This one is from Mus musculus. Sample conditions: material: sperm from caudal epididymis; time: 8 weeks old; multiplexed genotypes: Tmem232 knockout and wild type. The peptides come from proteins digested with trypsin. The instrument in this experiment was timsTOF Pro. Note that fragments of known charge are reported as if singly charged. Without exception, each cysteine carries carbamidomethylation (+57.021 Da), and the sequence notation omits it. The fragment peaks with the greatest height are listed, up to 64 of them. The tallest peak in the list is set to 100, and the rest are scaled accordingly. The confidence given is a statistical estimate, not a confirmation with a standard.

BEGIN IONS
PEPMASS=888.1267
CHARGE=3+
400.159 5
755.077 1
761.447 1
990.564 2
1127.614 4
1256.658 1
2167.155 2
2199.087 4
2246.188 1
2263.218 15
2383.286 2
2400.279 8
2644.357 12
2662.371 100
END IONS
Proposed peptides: {"FDHPFLFIIFEEHTQSPIFLGK": 0.90}
Precursor error: -1.8 ppm
Share of listed intensity explained: 91%
Backbone bonds with an ion: 7 of 21
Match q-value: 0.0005
Protein's organism: Mus musculus
Neutral mass: 2661.358 Da
Order taken from the database: F1-D2, P4-E11, T14-Q15, S16-I18, F19-K22
Explained peaks:
400.16 → b3+
755.08 → y19+++
761.45 → y7+
990.56 → y9+
1127.61 → y10+
1256.66 → y11+
2199.09 → b18+
2246.19 → y19-NH3+
2263.22 → y19+
2383.29 → y20-NH3+
2400.28 → y20+
2662.37 → parent+